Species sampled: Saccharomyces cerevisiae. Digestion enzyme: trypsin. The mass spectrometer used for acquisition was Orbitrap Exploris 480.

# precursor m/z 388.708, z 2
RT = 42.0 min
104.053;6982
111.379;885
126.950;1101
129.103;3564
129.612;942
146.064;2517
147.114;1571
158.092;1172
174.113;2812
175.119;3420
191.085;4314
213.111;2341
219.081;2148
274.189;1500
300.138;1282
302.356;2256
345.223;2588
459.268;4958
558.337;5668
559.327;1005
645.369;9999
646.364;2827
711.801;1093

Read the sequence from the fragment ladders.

Precursor m/z 388.708 at 2+ works out to 775.401 Da neutral mass.

Beginning at water plus a proton (19.018), read the y ions from the C-terminus:
y1 175.119: +156.101 = R
y3 345.223: +170.104 = perhaps A + V, or G + L/I (order unknown)
y4 459.268: +114.045 = N
y5 558.337: +99.069 = V
y6 645.369: +87.032 = S
From the final y ion to the full peptide (MH+): 131.04 = M

Combined: MSVN{170.104}R. These steps give only the mass of each gap.

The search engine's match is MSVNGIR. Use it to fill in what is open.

- GI: calculated 170.106, observed 170.104
Peptide mass: 775.401 Da (calculated).

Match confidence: 0.99
Explained peaks: 104.053 Imm-M | 158.092 y1-NH3 | 175.119 y1 | 191.085 a2 | 219.081 b2 | 300.138 b3-H2O | 345.223 y3 | 459.268 y4 | 558.337 y5 | 645.369 y6